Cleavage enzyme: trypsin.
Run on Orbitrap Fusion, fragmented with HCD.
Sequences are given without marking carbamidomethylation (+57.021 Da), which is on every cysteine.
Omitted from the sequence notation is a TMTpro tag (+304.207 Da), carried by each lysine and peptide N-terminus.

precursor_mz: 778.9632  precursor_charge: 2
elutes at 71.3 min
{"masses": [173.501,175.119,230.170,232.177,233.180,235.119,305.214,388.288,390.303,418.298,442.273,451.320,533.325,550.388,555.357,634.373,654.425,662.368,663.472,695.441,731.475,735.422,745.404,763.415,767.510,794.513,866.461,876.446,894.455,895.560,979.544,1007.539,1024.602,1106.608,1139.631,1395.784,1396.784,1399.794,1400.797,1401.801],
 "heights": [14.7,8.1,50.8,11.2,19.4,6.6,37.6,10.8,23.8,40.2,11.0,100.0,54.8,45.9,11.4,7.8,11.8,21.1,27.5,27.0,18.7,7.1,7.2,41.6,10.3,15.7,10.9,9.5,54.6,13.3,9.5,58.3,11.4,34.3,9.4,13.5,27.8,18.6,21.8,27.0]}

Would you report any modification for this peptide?
Modifications to report: none.

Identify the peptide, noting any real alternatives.
LDETMLVK
Match confidence: very high, 99%

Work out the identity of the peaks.
y1 = 451.320, y2 = 550.388, y3 = 663.472, y4 = 794.513, y5 = 895.560, y6 = 1024.602, y7 = 1139.631, b1 = 418.298, b2 = 533.325, b3 = 662.368, b4 = 763.415, b5 = 894.455, b6 = 1007.539, b7 = 1106.608, b4-18 = 745.404, b5-18 = 876.446, a1 = 390.303, a3 = 634.373, a4 = 735.422, a5 = 866.461, a6 = 979.544, cleaved tag = 305.214

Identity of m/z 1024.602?
It is y6 at m/z 1024.602: the last 6 residues (ETMLVK), charge 1+.

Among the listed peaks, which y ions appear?
y1, y2, y3, y4, y5, y6 and y7.